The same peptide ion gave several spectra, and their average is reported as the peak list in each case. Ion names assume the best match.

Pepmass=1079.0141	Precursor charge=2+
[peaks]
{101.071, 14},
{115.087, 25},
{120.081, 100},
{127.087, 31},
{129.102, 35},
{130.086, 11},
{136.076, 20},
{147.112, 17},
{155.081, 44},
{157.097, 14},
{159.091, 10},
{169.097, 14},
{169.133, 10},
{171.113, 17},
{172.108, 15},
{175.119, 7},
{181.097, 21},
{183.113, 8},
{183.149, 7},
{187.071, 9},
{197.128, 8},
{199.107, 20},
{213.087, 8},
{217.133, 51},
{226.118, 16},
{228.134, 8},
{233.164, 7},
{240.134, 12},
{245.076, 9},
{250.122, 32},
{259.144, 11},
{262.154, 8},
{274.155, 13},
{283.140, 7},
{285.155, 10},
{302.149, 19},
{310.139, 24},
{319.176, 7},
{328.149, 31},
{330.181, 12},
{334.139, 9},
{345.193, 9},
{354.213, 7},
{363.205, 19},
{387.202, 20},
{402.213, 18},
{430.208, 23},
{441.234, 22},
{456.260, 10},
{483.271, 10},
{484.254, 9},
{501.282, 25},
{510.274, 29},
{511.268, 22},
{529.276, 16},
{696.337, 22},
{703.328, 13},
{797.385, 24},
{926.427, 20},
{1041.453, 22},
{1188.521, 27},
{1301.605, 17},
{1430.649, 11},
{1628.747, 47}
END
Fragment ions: y1 +K 147.112, y2 +C 250.122, y3 +L 363.205, y4 +F 510.274, y6 +GE 696.337, y7 +T 797.385, y8 +E 926.427, y9 +D 1041.453, y10 +F 1188.521, y11 +L 1301.605, y12 +E 1430.649, y14 +PT 1628.747, b2 +VG 157.097, b3 +A 228.134, b4 +G 285.155, b6 +PF 529.276, y1-NH3 130.086, y3-H2O 345.193, b6-H2O 511.268, a2 129.102, a6 501.282, int(GP-CO) 127.087, int(GP) 155.081, int(PT-CO) 171.113, int(PT-H2O) 181.097, int(GE) 187.071, int(PT) 199.107, int(AGP) 226.118, int(DE) 245.076, int(GAGP) 283.140, int(GPF) 302.149, int(PTE-H2O) 310.139, int(PTE) 328.149, int(GEF) 334.139, int(PTEL) 441.234, int(PTELFD) 703.328, immonium F 120.081
Rank 1: VGAGPFPTELFDETGEFLCK, probability 99%
Elemental formula: C99H145N21O31S
Source protein: Adenylosuccinate synthetase (purA, P0A7D4)
Taxon: Escherichia coli
Stretches of unproven order: V1-G2, P5-F6, P7-T8, G15-E16

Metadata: The biological source of the sample is Escherichia coli. Fragmented using HCD.